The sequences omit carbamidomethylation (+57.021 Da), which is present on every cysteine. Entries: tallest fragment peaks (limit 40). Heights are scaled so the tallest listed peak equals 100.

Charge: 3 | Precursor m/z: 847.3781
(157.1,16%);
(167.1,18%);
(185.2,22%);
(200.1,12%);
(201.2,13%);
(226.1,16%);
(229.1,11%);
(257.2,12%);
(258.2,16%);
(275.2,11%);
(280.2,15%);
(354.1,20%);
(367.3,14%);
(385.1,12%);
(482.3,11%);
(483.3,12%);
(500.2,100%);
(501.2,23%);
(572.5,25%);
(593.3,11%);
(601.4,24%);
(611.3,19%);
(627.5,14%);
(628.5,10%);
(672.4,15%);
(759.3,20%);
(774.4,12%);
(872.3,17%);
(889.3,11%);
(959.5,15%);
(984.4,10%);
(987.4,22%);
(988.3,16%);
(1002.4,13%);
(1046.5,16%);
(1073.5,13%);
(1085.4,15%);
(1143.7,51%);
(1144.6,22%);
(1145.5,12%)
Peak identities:
ion	m/z
y4	500.2
y11	1143.7
y11^2	572.5
y5	601.4
y4 isotope	501.2
y11 isotope	1144.6
b9-H3PO4	987.4
y7	759.3
b8-H3PO4	872.3
y2-NH3	258.2
b9-H3PO4 isotope	988.3
y10	1046.5
b9	1085.4
y6	672.4
y9	959.5
y12-H2O^2	627.5
y3-H2O	385.1
y2-H2O	257.2
y4-NH3	483.3
y2	275.2
y4-H2O	482.3
Best hit: S[Phospho]GSTNS[Phospho]LYDLAQPSLSSATPQQK [20%] / SGS[Phospho]TNS[Phospho]LYDLAQPSLSSATPQQK [20%] / S[Phospho]GS[Phospho]TNSLYDLAQPSLSSATPQQK [15%] / SGST[Phospho]NS[Phospho]LYDLAQPSLSSATPQQK [10%]
The peaks do not settle the modification site.

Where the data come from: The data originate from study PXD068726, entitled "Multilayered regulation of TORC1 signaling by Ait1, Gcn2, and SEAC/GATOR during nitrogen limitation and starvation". Sample source (organism): Saccharomyces cerevisiae. Cleavage enzyme: trypsin. For these measurements the instrument was Orbitrap Fusion Lumos. MS2 resolution: low (0.5 m/z tolerance).